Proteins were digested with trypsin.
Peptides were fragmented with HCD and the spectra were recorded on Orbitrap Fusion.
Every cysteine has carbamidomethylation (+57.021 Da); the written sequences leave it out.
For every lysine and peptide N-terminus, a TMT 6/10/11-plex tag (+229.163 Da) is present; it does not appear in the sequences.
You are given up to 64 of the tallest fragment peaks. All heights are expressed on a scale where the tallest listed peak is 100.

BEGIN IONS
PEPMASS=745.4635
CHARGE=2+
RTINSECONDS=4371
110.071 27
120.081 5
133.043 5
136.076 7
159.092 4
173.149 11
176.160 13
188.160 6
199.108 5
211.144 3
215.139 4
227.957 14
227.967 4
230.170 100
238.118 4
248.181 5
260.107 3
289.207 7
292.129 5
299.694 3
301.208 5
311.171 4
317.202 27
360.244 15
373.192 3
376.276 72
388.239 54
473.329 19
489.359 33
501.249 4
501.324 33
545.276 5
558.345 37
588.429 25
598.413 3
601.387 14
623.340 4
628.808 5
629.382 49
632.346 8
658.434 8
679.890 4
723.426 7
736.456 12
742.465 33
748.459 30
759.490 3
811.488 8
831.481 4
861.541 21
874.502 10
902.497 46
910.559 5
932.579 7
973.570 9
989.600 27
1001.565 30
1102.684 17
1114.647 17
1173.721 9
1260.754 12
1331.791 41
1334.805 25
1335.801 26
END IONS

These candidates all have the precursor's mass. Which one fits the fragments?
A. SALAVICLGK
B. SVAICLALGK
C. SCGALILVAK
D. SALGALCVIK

D - SALGALCVIK.

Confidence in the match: firm, 99%
Peak assignments: 133.04: imm C(cam), 230.17: tag ion, 260.11: internal CV, 289.21: a1, 317.20: b1, 360.24: a2, 373.19: internal LCV, 376.28: y1, 388.24: b2, 473.33: a3, 489.36: y2, 501.32: b3, 558.35: b4, 588.43: y3, 601.39: a5, 629.38: b5, 736.46: parent-H2O++, 742.47: b6, 748.46: y4, 861.54: y5, 874.50: a7, 902.50: b7, 932.58: y6, 973.57: a8, 989.60: y7, 1001.57: b8, 1102.68: y8, 1114.65: b9, 1173.72: y9